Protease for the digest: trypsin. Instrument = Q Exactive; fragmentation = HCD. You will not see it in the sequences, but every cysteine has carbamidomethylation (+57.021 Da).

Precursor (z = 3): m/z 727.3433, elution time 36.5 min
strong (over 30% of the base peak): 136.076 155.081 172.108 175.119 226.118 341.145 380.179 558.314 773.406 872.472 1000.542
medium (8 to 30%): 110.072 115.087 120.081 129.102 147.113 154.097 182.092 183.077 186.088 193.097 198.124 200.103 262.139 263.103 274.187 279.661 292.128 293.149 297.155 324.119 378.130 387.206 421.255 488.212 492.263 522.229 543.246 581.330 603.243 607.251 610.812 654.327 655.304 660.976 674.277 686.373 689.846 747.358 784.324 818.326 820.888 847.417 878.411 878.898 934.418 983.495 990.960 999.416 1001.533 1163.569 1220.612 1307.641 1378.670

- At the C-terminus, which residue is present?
  Arginine, symbol R.

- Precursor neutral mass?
  Mass (neutral) 2179.008 Da, computed as (m/z − 1.00728) × 3.

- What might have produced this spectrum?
  - QAPQDFDASGYRVSQHFAR (90%)

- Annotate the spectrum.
    175.119 y1
  1000.542 y8
  1220.612 y10
  610.812 y10 2+
  1307.641 y11
  654.327 y11 2+
  1378.670 y12
  689.846 y12 2+
  747.358 y13 2+
  820.888 y14 2+
  878.411 y15 2+
  990.960 y17 2+
  660.976 y17 3+
  200.103 b2
  297.155 b3
  983.495 y8-NH3
  492.263 y8-NH3 2+
  182.092 b2-H2O
  183.077 b2-NH3
  522.229 b5-H2O
  784.324 b7-H2O
  999.416 b10-H2O
  172.108 a2
  341.145 internal-PQD
  488.212 internal-PQDF
  110.072 imm H
  120.081 imm F
  136.076 imm Y